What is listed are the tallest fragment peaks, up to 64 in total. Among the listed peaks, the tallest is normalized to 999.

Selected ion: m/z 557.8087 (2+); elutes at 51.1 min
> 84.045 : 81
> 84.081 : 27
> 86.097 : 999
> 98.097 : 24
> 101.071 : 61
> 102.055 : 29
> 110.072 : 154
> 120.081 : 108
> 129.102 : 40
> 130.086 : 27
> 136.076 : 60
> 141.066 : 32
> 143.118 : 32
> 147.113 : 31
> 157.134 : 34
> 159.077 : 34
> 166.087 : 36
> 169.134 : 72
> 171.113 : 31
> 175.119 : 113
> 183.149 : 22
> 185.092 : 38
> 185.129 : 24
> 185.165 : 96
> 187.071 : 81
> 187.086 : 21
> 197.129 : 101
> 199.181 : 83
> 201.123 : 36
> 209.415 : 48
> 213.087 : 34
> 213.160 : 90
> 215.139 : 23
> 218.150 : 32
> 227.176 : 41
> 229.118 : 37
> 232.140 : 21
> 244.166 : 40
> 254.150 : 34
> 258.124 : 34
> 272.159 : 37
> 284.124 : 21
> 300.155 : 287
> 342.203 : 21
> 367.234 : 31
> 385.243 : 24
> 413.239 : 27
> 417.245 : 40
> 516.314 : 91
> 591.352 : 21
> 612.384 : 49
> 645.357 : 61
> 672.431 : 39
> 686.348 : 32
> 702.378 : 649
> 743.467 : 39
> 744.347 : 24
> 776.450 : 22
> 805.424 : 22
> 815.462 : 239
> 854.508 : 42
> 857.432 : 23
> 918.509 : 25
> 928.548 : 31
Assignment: ADLLGEVLER, probability 99%
PTMs: none
Elemental formula: C48H83N13O17
Theoretical neutral mass: 1113.6030 Da
Explained intensity: 68%
Backbone bonds with an ion: 7 of 9
Organism: Cupriavidus necator
Neutral mass: 1113.603 Da
Residues whose order the peaks leave open: A1-D2, L8-E9
Annotated peaks: imm(L/I) = 86.097; y6 = 702.378; b3 = 300.155; y7 = 815.462; y1 = 175.119; int(VL-CO) = 185.165; y4 = 516.314; int(VL) = 213.160; int(LL-CO) = 199.181; imm(E-H2O) = 84.045; b2 = 187.071; y5 = 645.357; int(LL) = 227.176; y3 = 417.245; a3 = 272.159; int(DL) = 229.118; int(DL-CO) = 201.123; a2 = 159.077; int(LG-CO) = 143.118; y8 = 928.548; int(LG) = 171.113; imm(E) = 102.055; b4 = 413.239; a4 = 385.243; int(DLL) = 342.203

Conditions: The sample derives from Cupriavidus necator H16. Recorded for this sample: strain: H16 (DSM 428); genome: GCA_000009285.2; material: whole cells; setting: chemostat steady state; medium: minimal medium, ammonium limitation (fructose carbon source); dilution rate: 0.25 per hour. Proteins were digested with trypsin. Setup: Q Exactive HF, HCD.